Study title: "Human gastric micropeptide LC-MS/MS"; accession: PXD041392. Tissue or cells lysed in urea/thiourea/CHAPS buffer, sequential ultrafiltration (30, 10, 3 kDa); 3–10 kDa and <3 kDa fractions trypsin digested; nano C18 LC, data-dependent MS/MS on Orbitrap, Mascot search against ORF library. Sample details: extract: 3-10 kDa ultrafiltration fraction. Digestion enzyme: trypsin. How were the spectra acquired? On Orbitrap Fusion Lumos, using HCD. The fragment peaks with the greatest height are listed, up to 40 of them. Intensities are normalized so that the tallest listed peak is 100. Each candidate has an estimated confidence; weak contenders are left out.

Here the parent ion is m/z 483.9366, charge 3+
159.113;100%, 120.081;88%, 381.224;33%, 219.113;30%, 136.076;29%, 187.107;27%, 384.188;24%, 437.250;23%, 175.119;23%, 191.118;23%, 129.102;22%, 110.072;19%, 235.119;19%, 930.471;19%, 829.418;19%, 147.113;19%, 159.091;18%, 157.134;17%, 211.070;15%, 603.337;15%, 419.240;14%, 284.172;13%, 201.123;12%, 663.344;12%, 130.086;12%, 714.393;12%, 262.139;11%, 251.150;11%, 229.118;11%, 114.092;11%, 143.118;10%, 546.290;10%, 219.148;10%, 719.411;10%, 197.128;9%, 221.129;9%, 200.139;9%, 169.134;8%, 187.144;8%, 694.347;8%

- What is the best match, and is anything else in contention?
  HLVSPEALDLLDK, 99%

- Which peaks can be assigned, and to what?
  - 437.250: b4
- 129.102: y1-H2O
- 110.072: immonium H
- 147.113: y1
- 603.337: y5
- 419.240: b4-H2O
- 663.344: b6
- 130.086: y1-NH3
- 262.139: y2
- 251.150: b2

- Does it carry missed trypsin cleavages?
  None were missed.

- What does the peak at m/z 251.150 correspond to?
  The peak at m/z 251.150 belongs to b2, i.e. the first 2 residues (HL), charge 1+.

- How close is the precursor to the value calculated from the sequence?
  Computed m/z 483.9364, giving +0.3 ppm error.